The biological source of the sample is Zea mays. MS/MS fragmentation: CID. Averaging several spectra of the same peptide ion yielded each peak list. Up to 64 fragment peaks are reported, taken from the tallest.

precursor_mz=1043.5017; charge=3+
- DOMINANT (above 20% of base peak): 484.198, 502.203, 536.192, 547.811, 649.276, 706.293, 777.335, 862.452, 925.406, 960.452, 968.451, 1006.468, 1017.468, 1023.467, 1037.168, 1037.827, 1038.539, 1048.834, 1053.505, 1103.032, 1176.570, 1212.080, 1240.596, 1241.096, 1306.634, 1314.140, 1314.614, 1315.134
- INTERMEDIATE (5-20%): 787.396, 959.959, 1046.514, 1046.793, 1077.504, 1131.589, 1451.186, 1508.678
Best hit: IDASDFGAFVSSTEEAAKDPLDLSSGSNLGK
Conf.: weak
Assignments: 862.452 [y9]; 1053.505 [y21 2+]; 1103.032 [y22 2+]; 1176.570 [y23 2+]; 1212.080 [y24 2+]; 1240.596 [y25 2+]; 1314.140 [y26 2+]; 502.203 [b5]; 649.276 [b6]; 706.293 [b7]; 777.335 [b8]; 1023.467 [b10]; 960.452 [y10-NH3]; 484.198 [b5-H2O]; 1037.827 [precursor-NH3 3+]; 1241.096 [y25 2+ iso1]